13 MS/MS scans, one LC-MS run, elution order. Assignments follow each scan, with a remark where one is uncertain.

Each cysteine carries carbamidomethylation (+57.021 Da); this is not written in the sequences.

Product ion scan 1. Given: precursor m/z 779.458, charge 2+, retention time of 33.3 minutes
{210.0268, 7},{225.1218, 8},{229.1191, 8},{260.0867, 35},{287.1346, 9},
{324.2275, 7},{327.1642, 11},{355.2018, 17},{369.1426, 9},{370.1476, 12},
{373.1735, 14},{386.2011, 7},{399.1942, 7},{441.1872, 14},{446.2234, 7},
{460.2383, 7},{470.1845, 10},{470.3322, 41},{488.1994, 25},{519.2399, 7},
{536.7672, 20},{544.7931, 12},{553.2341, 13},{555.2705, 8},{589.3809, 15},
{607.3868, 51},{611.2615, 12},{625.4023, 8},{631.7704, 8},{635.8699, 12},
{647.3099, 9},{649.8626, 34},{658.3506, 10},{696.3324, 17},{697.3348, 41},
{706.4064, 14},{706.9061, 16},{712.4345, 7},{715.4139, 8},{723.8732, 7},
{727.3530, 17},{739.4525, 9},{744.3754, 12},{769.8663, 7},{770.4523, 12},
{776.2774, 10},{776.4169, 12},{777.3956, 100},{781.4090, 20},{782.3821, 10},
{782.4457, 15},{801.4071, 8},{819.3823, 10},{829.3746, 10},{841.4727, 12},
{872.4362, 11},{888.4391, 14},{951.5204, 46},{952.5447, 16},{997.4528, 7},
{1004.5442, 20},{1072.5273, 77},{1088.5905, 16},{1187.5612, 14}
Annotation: 470.33: y4; 607.39: y5; 625.40: b5; 739.45: b6; 951.52: b8; 1088.59: b9; 544.79: b9^2+; 649.86: b11^2+; 706.41: b12^2+; 635.87: y11-H2O^2+; 770.45: parent-H2O^2+; 324.23: int(PII); 706.91: b12^2+ isotope
Best hit: RILEINPDHPIIK
Est. probability: 99%
Could also be: none found
Modified residues: none
Theoretical neutral mass: 1556.9039 Da
Further peaks fit a co-eluting peptide: DGSLDPSSGSIGNEPK, charge 2, m/z 780.36; its peaks: 260.09: b3; 373.17: b4; 488.20: b5; 801.41: y8; 888.44: y9; 1072.53: y11

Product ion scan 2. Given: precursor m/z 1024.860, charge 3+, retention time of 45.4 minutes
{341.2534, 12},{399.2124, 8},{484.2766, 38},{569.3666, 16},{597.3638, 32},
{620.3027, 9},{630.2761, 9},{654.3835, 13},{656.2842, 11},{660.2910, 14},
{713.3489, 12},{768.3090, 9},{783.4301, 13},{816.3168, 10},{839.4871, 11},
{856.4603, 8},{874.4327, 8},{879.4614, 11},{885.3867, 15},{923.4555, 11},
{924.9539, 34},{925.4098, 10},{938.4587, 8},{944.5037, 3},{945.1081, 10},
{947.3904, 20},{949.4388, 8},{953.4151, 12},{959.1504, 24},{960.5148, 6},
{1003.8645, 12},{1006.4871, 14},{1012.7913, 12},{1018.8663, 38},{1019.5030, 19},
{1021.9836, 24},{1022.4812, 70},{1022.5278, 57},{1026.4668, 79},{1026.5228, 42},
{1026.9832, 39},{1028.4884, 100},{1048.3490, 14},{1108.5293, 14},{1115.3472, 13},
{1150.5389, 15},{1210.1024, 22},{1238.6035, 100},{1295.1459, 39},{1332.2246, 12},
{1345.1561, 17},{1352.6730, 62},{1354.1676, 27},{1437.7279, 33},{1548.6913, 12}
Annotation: 874.43: y8; 923.46: y18^2+; 1210.10: y24^2+; 1238.60: y25^2+; 1295.15: y26^2+; 1352.67: y27^2+; 1437.73: y29^2+; 484.28: b5; 597.36: b6; 654.38: b7; 569.37: a6; 1018.87: parent-H2O^3+
Best hit: VVGIDLGTTNSAVAAM[+15.9949]EGGKPTIVTNAEGQR
Est. probability: 60%
Could also be: none of these (confidence 40%)

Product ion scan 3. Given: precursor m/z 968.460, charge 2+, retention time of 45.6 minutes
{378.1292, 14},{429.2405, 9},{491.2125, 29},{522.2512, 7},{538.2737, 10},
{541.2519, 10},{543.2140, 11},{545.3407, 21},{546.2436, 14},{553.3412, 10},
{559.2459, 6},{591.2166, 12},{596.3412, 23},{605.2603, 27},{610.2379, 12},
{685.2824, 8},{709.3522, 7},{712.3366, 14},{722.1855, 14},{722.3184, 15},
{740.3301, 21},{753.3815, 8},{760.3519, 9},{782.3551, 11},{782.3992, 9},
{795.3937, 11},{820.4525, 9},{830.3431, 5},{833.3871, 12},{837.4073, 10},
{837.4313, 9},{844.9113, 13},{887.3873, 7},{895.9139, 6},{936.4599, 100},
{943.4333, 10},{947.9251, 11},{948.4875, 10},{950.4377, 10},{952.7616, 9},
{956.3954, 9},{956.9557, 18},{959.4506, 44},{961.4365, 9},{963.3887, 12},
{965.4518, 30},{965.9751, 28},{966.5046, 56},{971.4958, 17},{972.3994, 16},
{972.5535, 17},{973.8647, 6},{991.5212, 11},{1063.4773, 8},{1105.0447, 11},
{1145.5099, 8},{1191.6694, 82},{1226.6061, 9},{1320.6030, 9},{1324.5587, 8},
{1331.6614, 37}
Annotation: 545.34: y4; 991.52: y8; 1331.66: y11; 378.13: b3; 491.21: b4; 605.26: b5; 1145.51: b10; 685.28: b6-NH3; 936.46: parent-CH4SO^2+; 959.45: parent-H2O^2+
Best hit: TM[+15.9949]EINPENSIMDELRK
Est. probability: 90%
Could also be: none found
Modified residues: oxidation on M2
Theoretical neutral mass: 1934.9078 Da

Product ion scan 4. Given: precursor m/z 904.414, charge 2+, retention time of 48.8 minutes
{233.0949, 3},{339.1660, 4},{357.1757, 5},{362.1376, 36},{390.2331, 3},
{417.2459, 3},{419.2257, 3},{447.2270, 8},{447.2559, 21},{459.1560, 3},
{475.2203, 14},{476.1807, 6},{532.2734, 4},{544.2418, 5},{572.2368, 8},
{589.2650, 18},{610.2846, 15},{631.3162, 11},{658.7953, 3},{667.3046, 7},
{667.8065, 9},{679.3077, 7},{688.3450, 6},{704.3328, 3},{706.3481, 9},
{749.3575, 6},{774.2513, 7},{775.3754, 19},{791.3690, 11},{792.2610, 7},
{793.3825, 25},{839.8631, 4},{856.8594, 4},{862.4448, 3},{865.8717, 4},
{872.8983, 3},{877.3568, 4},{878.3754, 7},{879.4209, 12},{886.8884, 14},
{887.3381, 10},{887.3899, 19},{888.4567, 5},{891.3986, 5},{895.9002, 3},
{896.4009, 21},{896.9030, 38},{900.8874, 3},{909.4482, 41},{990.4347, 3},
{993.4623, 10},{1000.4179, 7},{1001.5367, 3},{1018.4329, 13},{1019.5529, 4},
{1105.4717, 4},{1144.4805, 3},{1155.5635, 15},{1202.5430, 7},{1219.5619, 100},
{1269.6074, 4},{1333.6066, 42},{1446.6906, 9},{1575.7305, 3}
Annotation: 417.25: y3; 532.27: y4; 679.31: y5; 879.42: y7; 993.46: y8; 1219.56: y10; 610.28: y10^2+; 1333.61: y11; 667.30: y11^2+; 1446.69: y12; 1575.73: y13; 233.09: b2; 362.14: b3; 475.22: b4; 589.27: b5; 1155.56: y10-CH4SO; 1202.54: y10-NH3; 1269.61: y11-CH4SO; 658.80: y11-NH3^2+; 572.24: b5-NH3; 447.23: a4; 895.90: parent-NH3^2+; 339.17: int(EIN-H2O); 357.18: int(EIN); 667.81: y11^2+ isotope
Best hit: TMEINPENSIM[+15.9949]DELR
Est. probability: 99%
Could also be: none found
Modified residues: oxidation on M11
Theoretical neutral mass: 1806.8128 Da

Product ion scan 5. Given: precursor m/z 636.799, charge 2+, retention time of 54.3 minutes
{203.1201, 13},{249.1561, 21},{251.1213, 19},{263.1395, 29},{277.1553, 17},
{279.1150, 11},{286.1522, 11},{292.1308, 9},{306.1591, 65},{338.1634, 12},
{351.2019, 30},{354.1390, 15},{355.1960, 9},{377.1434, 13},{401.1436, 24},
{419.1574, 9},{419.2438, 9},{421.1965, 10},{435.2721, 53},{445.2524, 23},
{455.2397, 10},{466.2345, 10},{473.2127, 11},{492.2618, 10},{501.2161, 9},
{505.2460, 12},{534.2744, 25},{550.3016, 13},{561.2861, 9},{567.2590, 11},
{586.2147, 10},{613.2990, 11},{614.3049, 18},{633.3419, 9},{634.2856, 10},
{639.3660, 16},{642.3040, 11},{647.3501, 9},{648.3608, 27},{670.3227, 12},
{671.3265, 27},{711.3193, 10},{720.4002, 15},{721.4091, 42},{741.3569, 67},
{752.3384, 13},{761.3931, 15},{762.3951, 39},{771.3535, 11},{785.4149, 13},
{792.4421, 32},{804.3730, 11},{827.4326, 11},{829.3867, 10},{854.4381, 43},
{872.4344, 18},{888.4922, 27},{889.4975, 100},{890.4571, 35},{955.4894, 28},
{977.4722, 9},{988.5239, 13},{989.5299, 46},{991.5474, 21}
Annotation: 351.20: y3; 466.23: y4; 613.30: y5; 670.32: y6; 741.36: y7; 854.44: y8; 955.49: y9; 419.16: b4; 277.16: y2-NH3; 401.14: b4-H2O; 642.30: b7-H2O
Best hit: ADMTLAGFDGFK
Est. probability: 99%
Could also be: none found
Modified residues: none
Theoretical neutral mass: 1271.5856 Da
Organism: Arabidopsis thaliana

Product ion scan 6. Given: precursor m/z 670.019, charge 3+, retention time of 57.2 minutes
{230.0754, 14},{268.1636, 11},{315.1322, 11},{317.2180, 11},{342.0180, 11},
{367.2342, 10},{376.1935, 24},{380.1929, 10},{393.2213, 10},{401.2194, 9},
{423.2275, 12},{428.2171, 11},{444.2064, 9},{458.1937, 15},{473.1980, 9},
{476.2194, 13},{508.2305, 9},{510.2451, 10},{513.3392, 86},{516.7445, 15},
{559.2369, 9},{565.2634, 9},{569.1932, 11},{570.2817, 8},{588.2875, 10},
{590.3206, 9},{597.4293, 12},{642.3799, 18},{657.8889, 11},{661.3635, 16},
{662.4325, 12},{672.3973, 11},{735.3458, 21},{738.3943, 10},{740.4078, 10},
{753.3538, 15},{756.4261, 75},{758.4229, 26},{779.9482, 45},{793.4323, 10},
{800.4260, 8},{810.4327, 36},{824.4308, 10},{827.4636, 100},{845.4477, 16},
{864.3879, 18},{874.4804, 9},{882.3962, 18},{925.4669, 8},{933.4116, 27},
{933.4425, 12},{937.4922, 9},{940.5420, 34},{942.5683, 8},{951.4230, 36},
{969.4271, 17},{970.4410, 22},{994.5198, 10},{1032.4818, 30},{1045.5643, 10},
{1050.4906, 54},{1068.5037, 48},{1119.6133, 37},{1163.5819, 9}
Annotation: 317.22: y3; 513.34: y5; 642.38: y6; 756.43: y7; 827.46: y8; 940.54: y9; 874.48: y16^2+; 753.35: b6; 882.40: b7; 969.43: b8; 1068.50: b9; 810.43: y8-NH3; 735.35: b6-H2O; 864.39: b7-H2O; 951.42: b8-H2O; 476.22: b8-H2O^2+; 1050.49: b9-H2O; 1163.58: b10-H2O; 268.16: int(PVA); 367.23: int(PVAV); 380.19: int(LEH)
Best hit: EMLEHLESVLANEPVAVK
Est. probability: 99%
Could also be: none found
Modified residues: none
Theoretical neutral mass: 2007.0347 Da
Organism: Arabidopsis thaliana

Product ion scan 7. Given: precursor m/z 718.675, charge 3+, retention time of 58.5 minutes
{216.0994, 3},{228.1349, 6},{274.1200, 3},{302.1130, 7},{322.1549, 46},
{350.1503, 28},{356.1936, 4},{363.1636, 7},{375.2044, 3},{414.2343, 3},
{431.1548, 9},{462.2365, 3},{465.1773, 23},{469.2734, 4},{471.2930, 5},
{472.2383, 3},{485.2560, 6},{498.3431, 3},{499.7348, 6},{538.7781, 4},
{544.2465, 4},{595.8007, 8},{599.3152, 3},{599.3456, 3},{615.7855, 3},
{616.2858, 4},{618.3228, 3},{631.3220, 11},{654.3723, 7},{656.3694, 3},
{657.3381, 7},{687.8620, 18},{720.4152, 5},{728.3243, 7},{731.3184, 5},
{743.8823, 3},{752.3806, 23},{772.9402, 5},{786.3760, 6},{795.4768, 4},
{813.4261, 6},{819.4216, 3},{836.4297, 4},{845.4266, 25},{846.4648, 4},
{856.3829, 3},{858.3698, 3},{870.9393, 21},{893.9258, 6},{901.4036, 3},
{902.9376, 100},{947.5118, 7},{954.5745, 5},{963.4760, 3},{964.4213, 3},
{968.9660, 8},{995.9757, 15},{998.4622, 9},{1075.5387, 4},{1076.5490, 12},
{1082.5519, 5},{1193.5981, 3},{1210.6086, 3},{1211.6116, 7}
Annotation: 322.15: y2; 846.46: y6; 947.51: y7; 1076.55: y8; 538.78: y8^2+; 595.80: y9^2+; 631.32: y10^2+; 687.86: y11^2+; 752.38: y12^2+; 845.43: y13^2+; 902.94: y14^2+; 995.98: y15^2+; 350.15: b2; 465.18: b3; 964.42: b7; 654.37: y5-CH4SO; 813.43: y13-CH4SO^2+; 870.94: y14-CH4SO^2+; 893.93: y14-H2O^2+; 274.12: int(WD-CO); 302.11: int(WD); 431.15: int(DWE)
Best hit: YWDWELANETKPLWM[+15.9949]R
Est. probability: 99%
Could also be: none found
Modified residues: oxidation on M15
Theoretical neutral mass: 2153.0040 Da

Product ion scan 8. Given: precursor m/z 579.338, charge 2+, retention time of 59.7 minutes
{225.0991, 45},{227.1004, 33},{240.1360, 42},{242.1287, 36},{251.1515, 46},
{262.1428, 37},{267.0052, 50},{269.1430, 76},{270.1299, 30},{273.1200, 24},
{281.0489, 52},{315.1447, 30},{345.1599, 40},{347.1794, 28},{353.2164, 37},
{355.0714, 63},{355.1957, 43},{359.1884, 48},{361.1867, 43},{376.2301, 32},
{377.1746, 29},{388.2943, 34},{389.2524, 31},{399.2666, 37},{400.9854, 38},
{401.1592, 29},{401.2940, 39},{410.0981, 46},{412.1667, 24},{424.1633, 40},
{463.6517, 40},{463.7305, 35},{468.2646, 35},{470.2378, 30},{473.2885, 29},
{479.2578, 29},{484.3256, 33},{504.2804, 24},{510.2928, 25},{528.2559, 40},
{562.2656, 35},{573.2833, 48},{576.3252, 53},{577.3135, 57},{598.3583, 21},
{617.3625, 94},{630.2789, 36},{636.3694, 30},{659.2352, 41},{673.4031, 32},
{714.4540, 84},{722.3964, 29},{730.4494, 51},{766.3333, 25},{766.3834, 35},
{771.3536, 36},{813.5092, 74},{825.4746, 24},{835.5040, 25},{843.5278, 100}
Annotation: 389.25: y3; 504.28: y4; 617.36: y5; 730.45: y6; 843.53: y7; 315.14: b2
Best hit: QWLLIDTLR
Est. probability: 85%
Could also be: none of these (confidence 15%)
Modified residues: none
Theoretical neutral mass: 1156.6604 Da

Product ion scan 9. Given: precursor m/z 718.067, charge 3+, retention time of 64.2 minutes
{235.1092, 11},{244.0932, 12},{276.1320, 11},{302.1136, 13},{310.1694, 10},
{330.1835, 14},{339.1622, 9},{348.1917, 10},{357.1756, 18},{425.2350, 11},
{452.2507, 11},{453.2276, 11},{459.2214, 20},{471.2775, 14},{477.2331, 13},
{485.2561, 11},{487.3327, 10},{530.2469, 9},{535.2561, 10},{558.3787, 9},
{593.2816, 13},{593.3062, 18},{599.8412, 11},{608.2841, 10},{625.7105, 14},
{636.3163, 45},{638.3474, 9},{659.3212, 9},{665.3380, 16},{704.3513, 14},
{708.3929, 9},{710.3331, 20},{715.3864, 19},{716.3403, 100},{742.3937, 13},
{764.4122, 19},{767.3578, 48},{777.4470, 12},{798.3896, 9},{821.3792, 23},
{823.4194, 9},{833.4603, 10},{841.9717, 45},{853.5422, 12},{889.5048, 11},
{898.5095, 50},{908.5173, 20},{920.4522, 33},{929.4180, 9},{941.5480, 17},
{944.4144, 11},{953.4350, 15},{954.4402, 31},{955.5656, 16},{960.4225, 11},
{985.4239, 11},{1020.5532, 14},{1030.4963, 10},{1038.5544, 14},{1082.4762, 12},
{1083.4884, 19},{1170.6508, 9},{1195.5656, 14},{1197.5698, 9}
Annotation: 487.33: y4; 941.55: y8; 471.28: y8^2+; 599.84: y10^2+; 777.45: y13^2+; 841.97: y14^2+; 898.51: y15^2+; 244.09: b2; 357.18: b3; 833.46: y14-NH3^2+; 889.50: y15-H2O^2+; 339.16: b3-H2O; 452.25: b4-H2O; 453.23: b4-NH3; 710.33: b6-H2O; 823.42: b7-H2O; 485.26: int(LIEE)
Best hit: ENLIEELLKEPDELAIKR
Est. probability: 90%
Could also be: none found
Modified residues: none
Theoretical neutral mass: 2151.1787 Da

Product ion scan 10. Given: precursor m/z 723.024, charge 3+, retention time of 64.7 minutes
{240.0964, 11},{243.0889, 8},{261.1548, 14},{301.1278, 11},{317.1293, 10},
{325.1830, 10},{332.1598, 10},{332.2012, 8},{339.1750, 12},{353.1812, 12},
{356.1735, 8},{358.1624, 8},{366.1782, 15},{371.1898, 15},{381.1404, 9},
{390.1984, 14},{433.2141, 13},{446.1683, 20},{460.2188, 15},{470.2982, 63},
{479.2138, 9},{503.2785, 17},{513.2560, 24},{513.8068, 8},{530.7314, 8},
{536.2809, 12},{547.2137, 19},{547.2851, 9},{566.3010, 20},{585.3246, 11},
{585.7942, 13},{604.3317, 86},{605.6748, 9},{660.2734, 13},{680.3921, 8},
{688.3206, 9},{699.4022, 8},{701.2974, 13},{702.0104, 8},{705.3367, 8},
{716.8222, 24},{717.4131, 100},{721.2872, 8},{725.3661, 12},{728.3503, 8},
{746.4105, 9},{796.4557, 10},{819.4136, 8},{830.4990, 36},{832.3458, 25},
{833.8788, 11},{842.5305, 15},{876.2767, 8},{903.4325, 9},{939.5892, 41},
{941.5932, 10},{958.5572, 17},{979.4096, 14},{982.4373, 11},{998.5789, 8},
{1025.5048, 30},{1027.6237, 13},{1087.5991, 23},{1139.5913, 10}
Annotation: 261.15: y2; 390.20: y3; 503.28: y4; 604.33: y5; 717.41: y6; 830.50: y7; 958.56: y8; 1087.60: y9; 317.13: b3; 446.17: b4; 547.21: b5; 832.35: b8; 979.41: b9; 699.40: y6-H2O; 353.18: int(EQI-H2O); 371.19: int(EQI)
Best hit: MANETGLDFTEQIITLENK
Est. probability: 99%
Could also be: none found
Modified residues: none
Theoretical neutral mass: 2166.0515 Da

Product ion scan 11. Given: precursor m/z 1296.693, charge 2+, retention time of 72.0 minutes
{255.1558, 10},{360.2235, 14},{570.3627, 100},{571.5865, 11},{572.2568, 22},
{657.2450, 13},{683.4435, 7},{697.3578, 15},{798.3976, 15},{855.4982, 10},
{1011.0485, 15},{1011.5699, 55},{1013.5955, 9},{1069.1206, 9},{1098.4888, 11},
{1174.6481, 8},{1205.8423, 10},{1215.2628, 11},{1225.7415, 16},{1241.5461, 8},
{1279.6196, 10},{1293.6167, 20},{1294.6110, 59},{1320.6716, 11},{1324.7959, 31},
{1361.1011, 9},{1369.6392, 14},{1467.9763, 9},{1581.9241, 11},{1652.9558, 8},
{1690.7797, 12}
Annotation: 360.22: y3; 570.36: y5; 683.44: y6; 1013.60: y10; 1324.80: y13; 1581.92: y16; 1652.96: y17; 1011.05: y21^2+; 572.26: b5; 1098.49: b11; 1369.64: b14
Best hit: [+42.0106]-SVDDLPPSSASAVTPLGSSVIPIVNK
Est. probability: 90%
Could also be: none found
Modified residues: acetylation on the N-terminus
Theoretical neutral mass: 2591.3694 Da

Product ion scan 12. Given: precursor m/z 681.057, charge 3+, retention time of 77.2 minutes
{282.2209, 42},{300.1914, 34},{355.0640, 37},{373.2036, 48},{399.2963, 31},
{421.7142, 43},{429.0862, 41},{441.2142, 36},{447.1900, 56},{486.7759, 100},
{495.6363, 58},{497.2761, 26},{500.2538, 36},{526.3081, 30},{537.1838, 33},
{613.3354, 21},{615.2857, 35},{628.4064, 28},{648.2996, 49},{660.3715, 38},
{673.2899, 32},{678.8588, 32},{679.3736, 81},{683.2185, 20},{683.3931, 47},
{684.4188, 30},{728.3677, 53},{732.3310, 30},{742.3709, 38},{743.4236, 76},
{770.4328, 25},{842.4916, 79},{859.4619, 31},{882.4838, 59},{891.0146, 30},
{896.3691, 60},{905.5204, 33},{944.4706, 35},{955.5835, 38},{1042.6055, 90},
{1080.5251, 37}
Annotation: 628.41: y6; 743.42: y7; 842.49: y8; 955.58: y9; 1042.61: y10; 891.01: y17^2+; 683.39: y13-H2O^2+; 882.48: y17-NH3^2+; 300.19: int(SLV)
Best hit: IFSPNVLDISLVDLPGITK
Est. probability: 90%
Could also be: none found
Modified residues: none
Theoretical neutral mass: 2040.1507 Da

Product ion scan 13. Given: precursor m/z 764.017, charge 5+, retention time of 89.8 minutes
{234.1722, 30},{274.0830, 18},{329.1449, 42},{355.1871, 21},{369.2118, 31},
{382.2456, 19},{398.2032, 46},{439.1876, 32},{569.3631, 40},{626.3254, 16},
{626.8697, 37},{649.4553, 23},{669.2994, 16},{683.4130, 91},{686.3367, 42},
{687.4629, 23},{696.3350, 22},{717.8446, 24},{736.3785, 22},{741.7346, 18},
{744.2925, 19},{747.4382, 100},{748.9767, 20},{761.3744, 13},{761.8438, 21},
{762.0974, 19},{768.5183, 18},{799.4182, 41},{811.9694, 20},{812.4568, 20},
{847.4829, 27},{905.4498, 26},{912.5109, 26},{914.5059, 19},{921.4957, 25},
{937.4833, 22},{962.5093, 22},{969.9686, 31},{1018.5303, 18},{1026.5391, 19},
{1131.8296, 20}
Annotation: 768.52: y7; 569.36: y11^2+; 626.87: y12^2+; 683.41: y13^2+; 747.44: y15^2+; 811.97: y16^2+; 847.48: y17^2+; 686.34: b6; 799.42: b7; 962.51: b17^2+; 1026.54: b19^2+; 669.30: b6-NH3; 761.37: b13-H2O^2+; 329.14: int(GAAE)
Best hit: QSDEIILFIDEVHTLIGAGAAEGAIDAANILKPALAR
Est. probability: 90%
Could also be: none found
Modified residues: none
Theoretical neutral mass: 3815.0469 Da

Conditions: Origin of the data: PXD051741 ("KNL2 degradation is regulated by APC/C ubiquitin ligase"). The sample was prepared from Arabidopsis thaliana. Experimental condition: extract: IgG bead affinity purification, in-gel tryptic digest. Protease: trypsin. Note that the instrument was maXis.